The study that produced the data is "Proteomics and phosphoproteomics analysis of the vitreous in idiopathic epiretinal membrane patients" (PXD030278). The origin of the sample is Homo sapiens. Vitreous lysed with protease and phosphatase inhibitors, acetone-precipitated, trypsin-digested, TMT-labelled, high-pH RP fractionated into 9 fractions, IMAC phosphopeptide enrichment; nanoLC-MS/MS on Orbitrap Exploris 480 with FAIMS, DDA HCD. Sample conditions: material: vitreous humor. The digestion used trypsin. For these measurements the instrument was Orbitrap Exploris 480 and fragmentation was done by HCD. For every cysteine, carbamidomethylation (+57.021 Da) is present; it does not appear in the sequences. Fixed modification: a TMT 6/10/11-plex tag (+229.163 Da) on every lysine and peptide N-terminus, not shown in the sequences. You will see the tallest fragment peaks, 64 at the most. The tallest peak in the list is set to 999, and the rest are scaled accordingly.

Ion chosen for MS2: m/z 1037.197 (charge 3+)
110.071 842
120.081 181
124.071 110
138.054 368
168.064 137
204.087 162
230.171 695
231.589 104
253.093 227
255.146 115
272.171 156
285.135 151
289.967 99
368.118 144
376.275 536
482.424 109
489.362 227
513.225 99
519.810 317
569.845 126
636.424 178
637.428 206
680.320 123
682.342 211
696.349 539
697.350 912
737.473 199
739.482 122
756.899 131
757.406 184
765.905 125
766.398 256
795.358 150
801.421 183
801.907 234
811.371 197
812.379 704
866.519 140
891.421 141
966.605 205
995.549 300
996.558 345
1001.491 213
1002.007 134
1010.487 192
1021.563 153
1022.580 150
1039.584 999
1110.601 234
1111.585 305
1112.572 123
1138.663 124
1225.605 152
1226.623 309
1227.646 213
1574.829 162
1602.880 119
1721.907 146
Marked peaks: no ion series assigned
What it could be: unidentified
Measured neutral mass: 3108.569 Da